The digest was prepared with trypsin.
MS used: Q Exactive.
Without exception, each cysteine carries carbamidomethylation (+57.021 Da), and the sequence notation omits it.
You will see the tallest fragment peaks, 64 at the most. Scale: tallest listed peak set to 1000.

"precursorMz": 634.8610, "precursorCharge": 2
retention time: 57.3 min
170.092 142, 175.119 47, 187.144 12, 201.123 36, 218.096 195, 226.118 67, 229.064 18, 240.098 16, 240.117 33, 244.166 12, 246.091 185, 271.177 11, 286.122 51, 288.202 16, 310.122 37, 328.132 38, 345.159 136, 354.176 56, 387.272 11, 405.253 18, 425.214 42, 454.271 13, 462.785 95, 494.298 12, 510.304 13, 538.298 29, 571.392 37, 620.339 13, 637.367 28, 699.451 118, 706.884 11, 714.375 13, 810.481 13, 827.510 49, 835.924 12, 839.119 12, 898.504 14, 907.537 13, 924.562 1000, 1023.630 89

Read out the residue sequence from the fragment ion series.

The uncharged mass of the precursor at m/z 634.8610 (2+) is 1267.707 Da.

y ladder as read from the C-terminus, with water plus a proton (19.018) as the base:
y1 175.119: +156.101 = R
y2 288.202: +113.083 = L/I
y3 387.272: +99.070 = V
y5 571.392: +184.120 = possibly A + L/I
y6 699.451: +128.059 = Q
y7 827.510: +128.059 = Q
y8 924.562: +97.052 = P
y9 1023.630: +99.068 = V
Beyond the last y ion, up to the whole peptide (MH+): 245.08 = possibly M + N

Take a proton (1.007) as the start and read the b series from the N-terminus:
b2 246.091: +245.084 = possibly M + N
b3 345.159: +99.068 = V

Sequence with mass gaps: {245.084}VPQQ{184.120}VLR. Read L as L or I.

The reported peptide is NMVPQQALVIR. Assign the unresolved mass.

245.084: NM, 245.083 by calculation
184.120: AL, 184.121 by calculation
The whole peptide comes to 1267.707 Da, against 1267.707 measured.

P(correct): 99%
Labelled peaks: 175.119: y1; 218.096: a2; 226.118: int(PQ); 229.064: b2-NH3; 246.091: b2; 271.177: y2-NH3; 288.202: y2; 328.132: b3-NH3; 345.159: b3; 354.176: int(PQQ); 387.272: y3; 425.214: int(PQQA); 454.271: y8-NH3 2+; 462.785: y8 2+; 538.298: int(PQQAL); 571.392: y5; 637.367: int(PQQALV); 699.451: y6; 810.481: y7-NH3; 827.510: y7; 907.537: y8-NH3; 924.562: y8; 1023.630: y9